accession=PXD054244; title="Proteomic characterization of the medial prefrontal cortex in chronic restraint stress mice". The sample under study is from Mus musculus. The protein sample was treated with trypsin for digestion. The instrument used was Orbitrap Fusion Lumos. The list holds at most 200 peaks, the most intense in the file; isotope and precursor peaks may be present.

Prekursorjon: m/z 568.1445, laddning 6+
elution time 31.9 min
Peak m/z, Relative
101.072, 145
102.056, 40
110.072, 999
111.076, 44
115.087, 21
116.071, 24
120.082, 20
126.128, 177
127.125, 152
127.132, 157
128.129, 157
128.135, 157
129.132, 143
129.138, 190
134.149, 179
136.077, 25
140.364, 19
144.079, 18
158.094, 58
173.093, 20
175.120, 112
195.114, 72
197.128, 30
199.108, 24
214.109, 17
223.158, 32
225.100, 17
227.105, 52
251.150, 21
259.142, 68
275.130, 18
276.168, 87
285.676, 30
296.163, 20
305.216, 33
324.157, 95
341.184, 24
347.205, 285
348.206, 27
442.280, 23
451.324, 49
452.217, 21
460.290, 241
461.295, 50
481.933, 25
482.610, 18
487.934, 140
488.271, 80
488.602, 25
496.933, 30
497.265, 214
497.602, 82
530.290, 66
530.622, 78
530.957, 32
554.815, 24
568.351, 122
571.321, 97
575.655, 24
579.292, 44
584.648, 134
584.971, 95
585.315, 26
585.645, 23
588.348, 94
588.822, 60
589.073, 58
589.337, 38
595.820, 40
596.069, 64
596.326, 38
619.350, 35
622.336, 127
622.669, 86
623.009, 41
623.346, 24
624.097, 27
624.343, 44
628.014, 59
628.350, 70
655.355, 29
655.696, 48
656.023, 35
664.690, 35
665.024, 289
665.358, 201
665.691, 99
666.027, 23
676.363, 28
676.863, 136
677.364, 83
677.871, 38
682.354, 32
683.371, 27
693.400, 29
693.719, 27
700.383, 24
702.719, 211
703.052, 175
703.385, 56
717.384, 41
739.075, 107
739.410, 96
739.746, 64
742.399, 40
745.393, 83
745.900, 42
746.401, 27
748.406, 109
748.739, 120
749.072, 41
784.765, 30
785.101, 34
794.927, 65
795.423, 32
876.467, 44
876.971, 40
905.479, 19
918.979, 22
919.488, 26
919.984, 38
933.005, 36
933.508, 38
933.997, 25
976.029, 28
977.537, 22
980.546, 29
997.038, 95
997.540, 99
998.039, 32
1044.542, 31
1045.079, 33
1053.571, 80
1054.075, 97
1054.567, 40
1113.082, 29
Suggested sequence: [TMTpro]-GC[Carbamidomethyl]GPEK[TMTpro]DHVYLQLHHLPPEQLATR [0.99]
Chemical formula: C139[13C]14H241N39[15N]4O42S; Calculated monoisotopic mass: 3402.8116 Da; Precursor error: +3.4 ppm; Intensity explained: 74%; Protein: Succinate dehydrogenase [ubiquinone] flavoprotein subunit, mitochondrial (Sdha, Q8K2B3); Organism: Mus musculus
Peak annotations: 101.072 -> Imm-Q, 102.056 -> Imm-E, 110.072 -> Imm-H, 111.076 -> Imm-H isotope, 126.128 -> reporter, 127.125 -> reporter, 127.132 -> reporter, 128.129 -> reporter, 128.135 -> reporter, 129.132 -> reporter, 129.138 -> reporter, 134.149 -> reporter, 136.077 -> Imm-Y, 158.094 -> y1-NH3, 173.093 -> int(AT), 175.120 -> y1, 195.114 -> int(PP), 199.108 -> int(PE-CO), 223.158 -> int(LH-CO), 227.105 -> int(PE), 251.150 -> int(LH), 259.142 -> y2-NH3, 276.168 -> y2, 285.676 -> y5-H2O(2+), 305.216 -> cleaved tag, 324.157 -> int(PPE), 347.205 -> y3, 348.206 -> int(HLP), 442.280 -> y4-H2O, 452.217 -> int(PPEQ), 460.290 -> y4, 461.295 -> y4 isotope, 497.265 -> b8(3+), 497.602 -> b8(3+) isotope, 530.290 -> b9(3+), 530.622 -> b9(3+) isotope, 530.957 -> b9(3+) 2nd isotope, 571.321 -> y5-NH3, 579.292 -> b3, 584.648 -> b10(3+), 588.348 -> y5, 619.350 -> b6(2+), 622.336 -> b11(3+), 622.669 -> b11(3+) isotope, 665.024 -> b12(3+), 665.358 -> b12(3+) isotope, 665.691 -> b12(3+) 2nd isotope, 666.027 -> b12(3+) 3rd isotope, 676.863 -> b7(2+), 677.364 -> b7(2+) isotope, 677.871 -> b7(2+) 2nd isotope, 702.719 -> b13(3+), 703.052 -> b13(3+) isotope, 703.385 -> b13(3+) 2nd isotope, 745.393 -> b8(2+), 745.900 -> b8(2+) isotope, 746.401 -> b8(2+) 2nd isotope, 748.406 -> b14(3+), 748.739 -> b14(3+) isotope, 749.072 -> b14(3+) 2nd isotope, 794.927 -> b9(2+), 795.423 -> b9(2+) isotope, 876.467 -> b10(2+), 876.971 -> b10(2+) isotope, 933.005 -> b11(2+), 933.508 -> b11(2+) isotope, 997.038 -> b12(2+), 997.540 -> b12(2+) isotope, 998.039 -> b12(2+) 2nd isotope, 1053.571 -> b13(2+), 1054.075 -> b13(2+) isotope